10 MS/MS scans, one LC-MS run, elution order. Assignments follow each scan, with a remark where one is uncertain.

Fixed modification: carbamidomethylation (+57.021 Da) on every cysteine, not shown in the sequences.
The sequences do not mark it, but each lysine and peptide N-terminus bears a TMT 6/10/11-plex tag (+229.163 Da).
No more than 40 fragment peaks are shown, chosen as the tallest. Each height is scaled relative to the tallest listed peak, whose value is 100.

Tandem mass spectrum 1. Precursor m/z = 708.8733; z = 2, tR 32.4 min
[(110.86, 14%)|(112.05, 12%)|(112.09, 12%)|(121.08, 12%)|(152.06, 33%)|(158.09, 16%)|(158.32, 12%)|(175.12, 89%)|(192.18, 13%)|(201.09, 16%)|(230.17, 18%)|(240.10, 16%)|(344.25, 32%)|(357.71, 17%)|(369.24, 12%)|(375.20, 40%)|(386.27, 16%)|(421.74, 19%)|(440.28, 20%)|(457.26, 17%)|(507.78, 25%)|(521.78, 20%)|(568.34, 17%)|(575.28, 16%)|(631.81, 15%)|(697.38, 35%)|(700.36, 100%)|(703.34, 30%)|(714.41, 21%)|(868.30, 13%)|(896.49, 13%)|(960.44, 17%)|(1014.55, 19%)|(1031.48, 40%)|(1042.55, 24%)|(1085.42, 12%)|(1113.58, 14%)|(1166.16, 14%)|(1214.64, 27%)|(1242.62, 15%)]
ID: RAQQ(deam)QAEAER
Confidence: very likely, 95%
Alternatives: none found
Ions assigned: y1 (175.12), y3 (375.20), y5 (575.28), y6 (703.34), y8 (960.44), y9 (1031.48), b1 (386.27), b4 (714.41), b5²⁺ (421.74), b6²⁺ (457.26), b7 (1042.55), b7²⁺ (521.78), b8 (1113.58), b9 (1242.62), y1-NH3 (158.09), b2-NH3 (440.28), b3-NH3 (568.34), b4-NH3 (697.38), b6-NH3 (896.49), a7 (1014.55), a9 (1214.64), p-NH3²⁺ (700.36), int. AE (201.09), R-NH3 immonium (112.09), whole tag (230.17)

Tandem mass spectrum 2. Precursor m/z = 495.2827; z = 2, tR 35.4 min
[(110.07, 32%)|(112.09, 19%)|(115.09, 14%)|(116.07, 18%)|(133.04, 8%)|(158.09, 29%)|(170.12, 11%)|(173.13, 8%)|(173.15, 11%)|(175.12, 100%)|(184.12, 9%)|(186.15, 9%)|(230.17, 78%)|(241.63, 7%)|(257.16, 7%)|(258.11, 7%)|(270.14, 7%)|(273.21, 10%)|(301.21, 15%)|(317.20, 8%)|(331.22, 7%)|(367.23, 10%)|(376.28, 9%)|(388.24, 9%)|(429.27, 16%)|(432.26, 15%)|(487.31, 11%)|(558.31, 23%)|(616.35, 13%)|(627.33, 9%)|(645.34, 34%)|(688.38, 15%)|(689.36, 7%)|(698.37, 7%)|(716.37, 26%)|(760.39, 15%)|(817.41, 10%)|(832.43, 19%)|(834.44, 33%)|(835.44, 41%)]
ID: AQQ(deam)SAVR
Confidence: very likely, 95%
Alternatives: none found
Ions assigned: y1 (175.12), y4 (432.26), y6 (689.36), b1 (301.21), b2 (429.27), b3 (558.31), b4 (645.34), b5 (716.37), y1-NH3 (158.09), y2-NH3 (257.16), b4-H2O (627.33), b5-H2O (698.37), a1 (273.21), a5 (688.38), int. QQ(deam) (258.11), R-NH3 immonium (112.09), whole tag (230.17)

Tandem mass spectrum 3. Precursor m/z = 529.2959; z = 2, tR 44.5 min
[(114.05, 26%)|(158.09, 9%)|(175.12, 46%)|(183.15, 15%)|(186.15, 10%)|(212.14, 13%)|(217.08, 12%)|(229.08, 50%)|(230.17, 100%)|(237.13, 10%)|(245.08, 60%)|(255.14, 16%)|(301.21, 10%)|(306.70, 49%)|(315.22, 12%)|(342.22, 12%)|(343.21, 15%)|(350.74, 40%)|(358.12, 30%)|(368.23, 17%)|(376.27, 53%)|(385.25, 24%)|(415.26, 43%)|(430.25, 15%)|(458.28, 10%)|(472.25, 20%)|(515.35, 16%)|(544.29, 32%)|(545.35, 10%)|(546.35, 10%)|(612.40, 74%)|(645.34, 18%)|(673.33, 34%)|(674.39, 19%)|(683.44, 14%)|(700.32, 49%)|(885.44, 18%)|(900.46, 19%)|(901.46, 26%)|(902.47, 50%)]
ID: AENQ(deam)PIR
Confidence: near certain, 98%
Alternatives: none found
Ions assigned: y1 (175.12), y3 (385.25), b1 (301.21), b2 (430.25), b3 (544.29), b4 (673.33), y1-NH3 (158.09), y3-NH3 (368.23), a4 (645.34), whole tag (230.17)

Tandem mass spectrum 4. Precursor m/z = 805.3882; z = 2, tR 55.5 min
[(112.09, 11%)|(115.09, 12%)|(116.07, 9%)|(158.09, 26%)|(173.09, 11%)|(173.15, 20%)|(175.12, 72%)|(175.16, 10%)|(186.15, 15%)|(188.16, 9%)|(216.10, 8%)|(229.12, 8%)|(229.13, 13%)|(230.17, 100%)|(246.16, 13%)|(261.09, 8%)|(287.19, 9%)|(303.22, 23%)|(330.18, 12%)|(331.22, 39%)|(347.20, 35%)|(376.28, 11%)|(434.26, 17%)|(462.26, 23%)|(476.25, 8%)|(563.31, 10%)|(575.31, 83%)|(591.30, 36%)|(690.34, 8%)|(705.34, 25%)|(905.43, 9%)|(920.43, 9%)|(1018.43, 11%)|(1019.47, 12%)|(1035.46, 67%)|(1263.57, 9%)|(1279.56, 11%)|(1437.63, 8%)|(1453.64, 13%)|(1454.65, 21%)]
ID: TMQ(deam)NTNDVETAR
Confidence: near certain, 99%
Alternatives: none found
Ions assigned: y1 (175.12), y2 (246.16), y3 (347.20), y4 (476.25), y5 (575.31), y6 (690.34), y8 (905.43), y9 (1019.47), y11 (1279.56), b1 (331.22), b2 (462.26), b3 (591.30), b4 (705.34), b6 (920.43), b7 (1035.46), b9 (1263.57), y1-NH3 (158.09), y2-NH3 (229.13), y3-NH3 (330.18), b7-NH3 (1018.43), a1 (303.22), a2 (434.26), a3 (563.31), int. TA (173.09), int. NT (216.10), int. VE (229.12), int. MQ(deam) (261.09), R-NH3 immonium (112.09), whole tag (230.17)

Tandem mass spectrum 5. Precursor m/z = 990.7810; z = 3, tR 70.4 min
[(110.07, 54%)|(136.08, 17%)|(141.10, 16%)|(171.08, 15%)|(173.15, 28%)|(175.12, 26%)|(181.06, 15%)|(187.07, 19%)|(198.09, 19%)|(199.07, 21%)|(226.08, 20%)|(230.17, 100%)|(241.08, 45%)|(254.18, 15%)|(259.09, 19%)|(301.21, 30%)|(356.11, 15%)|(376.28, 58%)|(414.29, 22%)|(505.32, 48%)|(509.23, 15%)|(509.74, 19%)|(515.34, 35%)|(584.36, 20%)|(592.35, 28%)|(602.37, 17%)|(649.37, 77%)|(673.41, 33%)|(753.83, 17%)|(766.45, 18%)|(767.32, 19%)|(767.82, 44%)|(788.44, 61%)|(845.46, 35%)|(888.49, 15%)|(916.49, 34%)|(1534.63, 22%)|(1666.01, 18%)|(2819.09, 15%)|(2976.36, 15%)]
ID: ALTSADGASEEQSQN(deam)DEDNQ(deam)GSEK
Confidence: long shot, 10%
Alternatives: ALTSADGASEEQ(deam)SQN(deam)DEDNQGSEK - long shot, 10%; ALTSADGASEEQSQ(deam)N(deam)DEDNQGSEK - long shot, 10%; ALTSADGASEEQSQN(deam)DEDN(deam)QGSEK - long shot, 10%
These differ only in where the modification sits.
Ions assigned, taking the likeliest candidate: y1 (376.28), y2 (505.32), y3 (592.35), y4 (649.37), b1 (301.21), b2 (414.29), b3 (515.34), b4 (602.37), b5 (673.41), b6 (788.44), b7 (845.46), b8 (916.49), b4-H2O (584.36), a8 (888.49), int. AD (187.07), int. EE-H2O (241.08), int. EE (259.09), whole tag (230.17)

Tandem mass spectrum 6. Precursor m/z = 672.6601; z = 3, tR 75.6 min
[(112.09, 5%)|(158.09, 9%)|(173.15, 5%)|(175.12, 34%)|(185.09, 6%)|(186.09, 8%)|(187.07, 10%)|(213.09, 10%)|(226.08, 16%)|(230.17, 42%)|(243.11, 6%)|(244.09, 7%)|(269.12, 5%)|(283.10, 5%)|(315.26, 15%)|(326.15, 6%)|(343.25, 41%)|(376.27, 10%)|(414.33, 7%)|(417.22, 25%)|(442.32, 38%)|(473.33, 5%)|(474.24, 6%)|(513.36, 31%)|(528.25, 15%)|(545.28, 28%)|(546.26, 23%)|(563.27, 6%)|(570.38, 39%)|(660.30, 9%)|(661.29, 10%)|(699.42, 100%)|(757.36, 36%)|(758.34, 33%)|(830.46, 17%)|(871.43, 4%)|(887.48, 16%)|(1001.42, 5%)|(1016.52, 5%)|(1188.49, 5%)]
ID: LVAGEMGQN(deam)EPDQGGQR
Confidence: toss-up, 55%
Alternatives: LVAGEMGQ(deam)NEPDQGGQR - long shot, 30%; LVAGEMGQNEPDQ(deam)GGQR - long shot, 10%
These differ only in where the modification sits.
Ions assigned, taking the likeliest candidate: y1 (175.12), y4 (417.22), y5 (545.28), y6 (660.30), y7 (757.36), y9 (1001.42), b1 (343.25), b2 (442.32), b3 (513.36), b4 (570.38), b5 (699.42), b6 (830.46), b7 (887.48), y1-NH3 (158.09), y5-NH3 (528.25), a1 (315.26), a2 (414.33), int. PD-CO (185.09), int. GQ (186.09), int. GE (187.07), int. PD (213.09), int. QGG (243.11), int. QN(deam) (244.09), R-NH3 immonium (112.09), whole tag (230.17)

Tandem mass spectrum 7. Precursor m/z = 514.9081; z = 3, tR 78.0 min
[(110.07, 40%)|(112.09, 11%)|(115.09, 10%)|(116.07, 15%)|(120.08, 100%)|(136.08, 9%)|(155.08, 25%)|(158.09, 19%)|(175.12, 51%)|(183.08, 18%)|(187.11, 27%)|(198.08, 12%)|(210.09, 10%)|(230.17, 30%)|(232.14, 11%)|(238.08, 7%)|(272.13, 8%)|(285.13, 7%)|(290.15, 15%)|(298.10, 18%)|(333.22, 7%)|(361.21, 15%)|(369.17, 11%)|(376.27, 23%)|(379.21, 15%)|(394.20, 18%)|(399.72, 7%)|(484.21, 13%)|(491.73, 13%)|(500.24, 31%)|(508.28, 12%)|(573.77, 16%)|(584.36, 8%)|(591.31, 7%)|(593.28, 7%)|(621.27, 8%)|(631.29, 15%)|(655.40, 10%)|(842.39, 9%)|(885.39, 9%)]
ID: MFTEDQGVDDR isolated at M+1
Confidence: toss-up, 55%
Alternatives: none found
Ions assigned: y1 (175.12), y2 (290.15), b1 (361.21), b2 (508.28), y1-NH3 (158.09), y2-H2O (272.13), b3-H2O (591.31), a1 (333.22), R-NH3 immonium (112.09), F immonium (120.08), whole tag (230.17)

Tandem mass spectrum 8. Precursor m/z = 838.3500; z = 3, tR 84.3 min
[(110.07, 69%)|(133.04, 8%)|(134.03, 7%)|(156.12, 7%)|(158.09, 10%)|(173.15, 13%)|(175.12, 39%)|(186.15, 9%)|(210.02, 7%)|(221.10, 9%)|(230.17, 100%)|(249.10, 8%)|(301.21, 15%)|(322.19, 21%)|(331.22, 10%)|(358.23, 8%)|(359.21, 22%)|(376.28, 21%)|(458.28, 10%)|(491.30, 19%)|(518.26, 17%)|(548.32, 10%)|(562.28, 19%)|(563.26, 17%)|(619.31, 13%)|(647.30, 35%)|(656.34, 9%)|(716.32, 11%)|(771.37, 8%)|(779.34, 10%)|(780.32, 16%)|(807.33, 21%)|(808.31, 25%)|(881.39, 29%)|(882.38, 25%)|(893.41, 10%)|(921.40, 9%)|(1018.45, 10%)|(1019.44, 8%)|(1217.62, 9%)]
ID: AGCECLN(deam)ESDEHGFDNCLR
Confidence: long shot, 30%
Alternatives: AGCECLNESDEHGFDN(deam)CLR - long shot, 10%
These differ only in where the modification sits.
Ions assigned, taking the likeliest candidate: y1 (175.12), y4 (562.28), y7 (881.39), y8 (1018.45), b1 (301.21), b2 (358.23), b3 (518.26), b4 (647.30), b5 (807.33), y1-NH3 (158.09), b12-NH3²⁺ (808.31), a4 (619.31), a5 (779.34), H immonium (110.07), C(cam) immonium (133.04), whole tag (230.17)

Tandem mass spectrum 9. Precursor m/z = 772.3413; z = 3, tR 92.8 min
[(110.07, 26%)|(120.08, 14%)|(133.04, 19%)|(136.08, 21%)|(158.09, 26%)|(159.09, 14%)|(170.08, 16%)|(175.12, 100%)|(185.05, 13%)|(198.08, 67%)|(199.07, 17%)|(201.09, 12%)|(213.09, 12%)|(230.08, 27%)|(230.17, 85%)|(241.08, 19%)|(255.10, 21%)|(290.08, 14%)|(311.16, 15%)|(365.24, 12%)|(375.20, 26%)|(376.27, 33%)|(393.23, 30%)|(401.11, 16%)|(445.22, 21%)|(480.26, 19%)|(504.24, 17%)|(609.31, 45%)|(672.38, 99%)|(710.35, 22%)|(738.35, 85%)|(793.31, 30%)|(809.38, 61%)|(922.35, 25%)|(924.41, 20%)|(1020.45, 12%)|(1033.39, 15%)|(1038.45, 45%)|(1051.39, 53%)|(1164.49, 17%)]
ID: YSEEAN(deam)NLIEECEQ(deam)AER
Confidence: very likely, 90%
Alternatives: YSEEANN(deam)LIEECEQ(deam)AER - long shot, 5%
These differ only in where the modification sits.
Ions assigned, taking the likeliest candidate: y1 (175.12), y3 (375.20), y4 (504.24), y6 (793.31), y7 (922.35), y8 (1051.39), y9 (1164.49), b1 (393.23), b2 (480.26), b3 (609.31), b4 (738.35), b5 (809.38), b6 (924.41), b7 (1038.45), y1-NH3 (158.09), y8-H2O (1033.39), b7-H2O (1020.45), a1 (365.24), a4 (710.35), int. EA (201.09), int. N(deam)N (230.08), int. EC (290.08), C(cam) immonium (133.04), Y immonium (136.08), whole tag (230.17)

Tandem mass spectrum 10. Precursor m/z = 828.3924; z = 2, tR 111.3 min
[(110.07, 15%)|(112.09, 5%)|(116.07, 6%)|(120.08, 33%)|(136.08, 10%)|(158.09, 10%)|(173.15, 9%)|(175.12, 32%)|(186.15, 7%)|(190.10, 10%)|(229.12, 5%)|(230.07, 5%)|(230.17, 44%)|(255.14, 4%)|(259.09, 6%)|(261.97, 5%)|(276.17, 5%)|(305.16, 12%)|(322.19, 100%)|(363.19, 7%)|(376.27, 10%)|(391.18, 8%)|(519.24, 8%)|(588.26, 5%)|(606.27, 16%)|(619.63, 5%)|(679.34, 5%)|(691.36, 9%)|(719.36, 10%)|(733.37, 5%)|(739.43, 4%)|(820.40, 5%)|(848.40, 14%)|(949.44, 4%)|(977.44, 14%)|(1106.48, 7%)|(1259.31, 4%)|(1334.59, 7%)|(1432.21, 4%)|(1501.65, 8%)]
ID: CQ(deam)SLQ(deam)EELDFR
Confidence: near certain, 99%
Alternatives: none found
Ions assigned: y1 (175.12), y2 (322.19), y5 (679.34), b2 (519.24), b3 (606.27), b4 (719.36), b5 (848.40), b6 (977.44), b7 (1106.48), b9 (1334.59), y1-NH3 (158.09), y2-NH3 (305.16), b3-H2O (588.26), a4 (691.36), a5 (820.40), a6 (949.44), int. LD (229.12), int. Q(deam)E (259.09), R-NH3 immonium (112.09), F immonium (120.08), whole tag (230.17)

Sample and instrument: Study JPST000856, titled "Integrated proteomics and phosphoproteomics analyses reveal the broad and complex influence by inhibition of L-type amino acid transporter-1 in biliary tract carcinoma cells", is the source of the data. The sample material stems from Homo sapiens. Recorded for this sample: strain: HuCCT1; material: biliary tract cancer cells; extract: whole proteome. Peptides were generated by digestion with trypsin. For these measurements the instrument was Q Exactive.